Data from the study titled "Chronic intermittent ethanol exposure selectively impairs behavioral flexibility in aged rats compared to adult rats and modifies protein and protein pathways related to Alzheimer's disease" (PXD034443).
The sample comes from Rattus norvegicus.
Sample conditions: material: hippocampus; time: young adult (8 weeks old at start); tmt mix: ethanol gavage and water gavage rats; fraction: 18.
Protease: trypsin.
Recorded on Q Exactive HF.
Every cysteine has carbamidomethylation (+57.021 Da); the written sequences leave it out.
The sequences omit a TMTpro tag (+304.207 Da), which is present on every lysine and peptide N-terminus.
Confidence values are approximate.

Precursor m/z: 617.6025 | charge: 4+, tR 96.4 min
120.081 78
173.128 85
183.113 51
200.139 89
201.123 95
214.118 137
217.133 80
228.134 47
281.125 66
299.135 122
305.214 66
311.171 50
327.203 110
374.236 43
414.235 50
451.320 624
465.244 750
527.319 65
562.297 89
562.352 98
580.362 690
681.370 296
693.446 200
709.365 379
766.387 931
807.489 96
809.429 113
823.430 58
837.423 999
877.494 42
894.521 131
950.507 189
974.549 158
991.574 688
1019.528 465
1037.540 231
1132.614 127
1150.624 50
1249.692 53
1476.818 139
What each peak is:
y1: 451.320
y2: 580.362
y3: 693.446
y4: 807.489
y5: 894.521
y6: 991.574
b1: 465.244
b2: 562.297
b3: 709.365
b4: 766.387
b5: 837.423
b6: 950.507
b7: 1037.540
b8: 1150.624
b9: 1249.692
b11: 1476.818
y2-H2O: 562.352
y5-NH3: 877.494
y6-NH3: 974.549
b7-H2O: 1019.528
b8-H2O: 1132.614
a3: 681.370
a5: 809.429
int. LS-CO: 173.128
int. LS-H2O: 183.113
int. NL-CO: 200.139
int. LS: 201.123
int. VN: 214.118
int. NL: 228.134
int. PSN-H2O: 281.125
int. PSN: 299.135
int. IVN: 327.203
int. SIVN: 414.235
immonium F: 120.081
whole tag: 305.214
Best match: CPFGALSIVNLPSNLEK (high)
Theoretical neutral mass: 2466.3802 Da
Cleavages seen: 15 of 16
Source protein: ATP-binding cassette sub-family E member 1 (Abce1, A6IYH8)
Species: Rattus norvegicus
Neutral mass: 2466.381 Da